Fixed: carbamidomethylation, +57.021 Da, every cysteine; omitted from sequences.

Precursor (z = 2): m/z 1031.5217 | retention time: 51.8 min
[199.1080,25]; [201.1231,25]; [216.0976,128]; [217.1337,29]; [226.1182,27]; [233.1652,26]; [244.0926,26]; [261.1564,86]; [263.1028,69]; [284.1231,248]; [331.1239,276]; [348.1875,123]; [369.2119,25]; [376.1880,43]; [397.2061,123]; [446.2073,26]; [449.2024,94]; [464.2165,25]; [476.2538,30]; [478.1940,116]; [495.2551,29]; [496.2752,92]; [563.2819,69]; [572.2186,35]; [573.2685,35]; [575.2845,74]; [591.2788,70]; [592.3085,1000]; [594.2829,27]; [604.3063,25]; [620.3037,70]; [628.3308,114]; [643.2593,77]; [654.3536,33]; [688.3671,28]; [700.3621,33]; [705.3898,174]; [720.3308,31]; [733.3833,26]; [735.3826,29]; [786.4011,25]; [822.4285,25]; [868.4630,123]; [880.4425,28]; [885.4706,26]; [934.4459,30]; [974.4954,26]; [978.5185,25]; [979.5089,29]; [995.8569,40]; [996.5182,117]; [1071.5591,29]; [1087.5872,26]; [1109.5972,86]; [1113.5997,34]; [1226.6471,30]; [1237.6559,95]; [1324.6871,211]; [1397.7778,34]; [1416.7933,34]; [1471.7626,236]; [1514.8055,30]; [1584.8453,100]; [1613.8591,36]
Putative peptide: SQDFLFSQLQYLPFSNK
Certainty: confident
Alternative assignments: none in contention
Theoretical neutral mass: 2061.0207 Da
Error: +3.9 ppm
Share of listed intensity explained: 66%
Bond coverage: 14 of 16
Protein match: Nuclear pore complex protein Nup205 (NUP205, Q92621)
Position in protein: 1087-1103
Species: Homo sapiens
Peak assignments:
216.0976 → b2
244.0926 → internal-QD
261.1564 → y2
263.1028 → internal-DF
331.1239 → b3
348.1875 → y3
376.1880 → internal-DFL
476.2538 → internal-LFSQ
478.1940 → b4
495.2551 → y4
563.2819 → a5
573.2685 → b5-H2O
575.2845 → y5-NH3
591.2788 → b5
592.3085 → y5
688.3671 → y6-NH3
705.3898 → y6
720.3308 → b6-H2O
868.4630 → y7
996.5182 → y8
1109.5972 → y9
1237.6559 → y10
1324.6871 → y11
1471.7626 → y12
1584.8453 → y13

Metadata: The sample was obtained from Homo sapiens. Sample conditions: run type: fraction series; strain: Hep3B; material: cells; health: hepatocellular carcinoma; method: Q Exactive, data-dependent LC-MS/MS; fraction: fraction 18. Which fragmentation method? HCD.